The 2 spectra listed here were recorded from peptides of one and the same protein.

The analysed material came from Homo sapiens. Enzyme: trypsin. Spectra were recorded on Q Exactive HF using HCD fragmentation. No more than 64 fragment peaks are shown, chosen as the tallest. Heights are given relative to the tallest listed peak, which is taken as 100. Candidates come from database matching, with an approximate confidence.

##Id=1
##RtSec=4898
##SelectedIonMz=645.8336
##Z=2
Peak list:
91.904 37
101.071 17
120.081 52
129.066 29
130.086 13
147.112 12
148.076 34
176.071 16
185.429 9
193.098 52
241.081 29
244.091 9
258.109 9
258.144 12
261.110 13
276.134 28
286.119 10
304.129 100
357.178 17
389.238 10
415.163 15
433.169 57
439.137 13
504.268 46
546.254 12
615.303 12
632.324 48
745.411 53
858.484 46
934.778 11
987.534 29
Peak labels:
y1 +K: 147.112
y3 +LE: 389.238
y4 +D: 504.268
y5 +Q: 632.324
y6 +L: 745.411
y7 +L: 858.484
y8 +E: 987.534
b1 +(fo)-F: 176.071
b2 +Q: 304.129
b3 +E: 433.169
b4 +L: 546.254
y1-NH3: 130.086
y2-H2O: 258.144
y5-NH3: 615.303
b2-H2O: 286.119
b3-H2O: 415.163
a1: 148.076
a2: 276.134
int QD: 244.091
int QE: 258.109
int LQD: 357.178
immonium Q: 101.071
immonium F: 120.081
Assignment: (fo)-FQELLQDLEK (confidence 0.90)

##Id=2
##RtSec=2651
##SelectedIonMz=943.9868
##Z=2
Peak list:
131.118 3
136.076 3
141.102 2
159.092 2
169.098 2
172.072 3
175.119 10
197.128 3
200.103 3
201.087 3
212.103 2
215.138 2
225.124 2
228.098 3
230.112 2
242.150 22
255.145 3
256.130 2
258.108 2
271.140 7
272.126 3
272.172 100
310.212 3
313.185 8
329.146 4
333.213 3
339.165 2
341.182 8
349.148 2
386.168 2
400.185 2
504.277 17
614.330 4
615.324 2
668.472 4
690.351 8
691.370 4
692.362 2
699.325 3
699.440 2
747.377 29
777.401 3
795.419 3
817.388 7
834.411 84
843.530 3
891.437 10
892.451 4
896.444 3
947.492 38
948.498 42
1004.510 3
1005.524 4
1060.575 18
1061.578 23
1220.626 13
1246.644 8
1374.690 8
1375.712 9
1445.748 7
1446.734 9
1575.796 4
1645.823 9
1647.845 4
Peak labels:
y1 +R: 175.119
y2 +P: 272.172
y5 +QVD: 614.330
y6 +Y: 777.401
y7 +G: 834.411
y8 +L: 947.492
y9 +L: 1060.575
y10 +E(cam): 1246.644
y11 +Q: 1374.690
y12 +A: 1445.748
y14 +AE: 1645.823
b2 +LQ: 242.150
b3 +A: 313.185
y2-NH3: 255.145
y7-NH3: 817.388
b2-NH3: 225.124
int QA: 200.103
int AE: 201.087
int AEA: 272.126
int QAE: 329.146
int GYQ: 349.148
int AQE(cam): 386.168
int QAEA: 400.185
immonium Y: 136.076
y8 isotope: 948.498
y9 isotope: 1061.578
Assignment: LQAEAQE(cam)LLGYQVDPR (confidence 0.90)

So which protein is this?
Large ribosomal subunit protein mL64 (GADD45GIP1, Q8TAE8).

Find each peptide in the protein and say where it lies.
LQAEAQELLGYQVDPR (156-171), FQELLQDLEK (175-184).

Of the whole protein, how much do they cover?
Sequence coverage is 12% (26 of 222 residues).